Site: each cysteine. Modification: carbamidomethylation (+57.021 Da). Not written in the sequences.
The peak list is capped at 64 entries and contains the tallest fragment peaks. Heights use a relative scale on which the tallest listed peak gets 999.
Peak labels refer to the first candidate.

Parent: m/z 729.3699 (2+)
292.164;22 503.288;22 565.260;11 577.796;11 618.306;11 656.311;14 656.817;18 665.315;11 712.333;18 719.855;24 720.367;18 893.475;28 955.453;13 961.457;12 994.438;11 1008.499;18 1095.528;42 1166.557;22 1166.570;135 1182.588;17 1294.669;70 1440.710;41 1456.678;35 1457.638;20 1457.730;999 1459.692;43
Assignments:
  292.164 b2+
  503.288 y4+
  565.260 b5+
  618.306 y5+
  656.311 b11++
  656.817 b11++ iso1
  712.333 b6+
  720.367 precursor-H2O++
  893.475 y7+
  955.453 b8+
  1008.499 y8+
  1095.528 y9+
  1166.570 y10+
  1182.588 b10+
  1294.669 y11+
  1457.730 precursor+
Proposed sequence: YKASDFKDNLEK, 0.99
Mods: none | Formula: C65H100N16O22 | Monoisotopic mass: 1456.7198 Da | Matched intensity: 86% | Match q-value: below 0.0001 | Neutral mass: 1456.725 Da | Order taken from the database: N9-L10

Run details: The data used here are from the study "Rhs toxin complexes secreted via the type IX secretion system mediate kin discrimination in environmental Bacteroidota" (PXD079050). Biological source: Chryseobacterium nematophagum. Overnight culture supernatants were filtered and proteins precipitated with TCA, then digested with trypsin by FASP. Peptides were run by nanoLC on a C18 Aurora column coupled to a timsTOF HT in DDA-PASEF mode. Sample details: material: culture supernatant (secreted proteins); time: overnight culture; extract: TCA precipitation. Peptides were produced with trypsin as the protease. Source instrument: timsTOF HT.